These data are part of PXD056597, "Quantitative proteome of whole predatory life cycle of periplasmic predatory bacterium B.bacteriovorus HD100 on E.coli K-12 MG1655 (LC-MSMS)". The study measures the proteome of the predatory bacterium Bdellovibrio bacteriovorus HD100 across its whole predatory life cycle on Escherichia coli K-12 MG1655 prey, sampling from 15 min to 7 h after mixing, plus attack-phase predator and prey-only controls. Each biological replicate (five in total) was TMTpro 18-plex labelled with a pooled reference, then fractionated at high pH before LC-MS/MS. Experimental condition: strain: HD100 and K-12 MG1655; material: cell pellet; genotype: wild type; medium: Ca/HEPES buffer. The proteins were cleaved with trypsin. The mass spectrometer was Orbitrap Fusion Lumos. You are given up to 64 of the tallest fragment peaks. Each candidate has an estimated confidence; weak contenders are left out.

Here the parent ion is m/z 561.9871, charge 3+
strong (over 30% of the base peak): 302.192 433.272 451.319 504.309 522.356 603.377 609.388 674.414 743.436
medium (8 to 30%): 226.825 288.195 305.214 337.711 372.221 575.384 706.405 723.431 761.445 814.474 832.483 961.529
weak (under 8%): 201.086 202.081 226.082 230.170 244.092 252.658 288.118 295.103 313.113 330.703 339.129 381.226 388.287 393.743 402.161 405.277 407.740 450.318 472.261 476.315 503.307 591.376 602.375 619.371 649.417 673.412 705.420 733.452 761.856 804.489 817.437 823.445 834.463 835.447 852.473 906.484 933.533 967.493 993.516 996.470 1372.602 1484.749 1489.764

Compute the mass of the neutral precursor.
Evaluating 3 × (m/z − 1.00728) gives 1682.939 Da.

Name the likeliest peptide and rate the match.
[TMTpro]-QAVASAENSAK[TMTpro] (prob. 0.99)

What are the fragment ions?
m/z 451.319: y1
m/z 522.356: y2
m/z 609.388: y3
m/z 723.431: y4
m/z 852.473: y5
m/z 433.272: b1
m/z 504.309: b2
m/z 603.377: b3
m/z 674.414: b4
m/z 761.445: b5
m/z 832.483: b6
m/z 961.529: b7
m/z 591.376: y3-H2O
m/z 705.420: y4-H2O
m/z 706.405: y4-NH3
m/z 834.463: y5-H2O
m/z 835.447: y5-NH3
m/z 906.484: y6-NH3
m/z 993.516: y7-NH3
m/z 743.436: b5-H2O
m/z 814.474: b6-H2O
m/z 405.277: a1
m/z 476.315: a2
m/z 575.384: a3
m/z 733.452: a5
m/z 804.489: a6
m/z 933.533: a7
m/z 201.086: internal AE
m/z 202.081: internal NS
m/z 226.082: internal EN-H2O
m/z 244.092: internal EN
m/z 288.118: internal SAE
m/z 402.161: internal SAEN
m/z 305.214: intact tag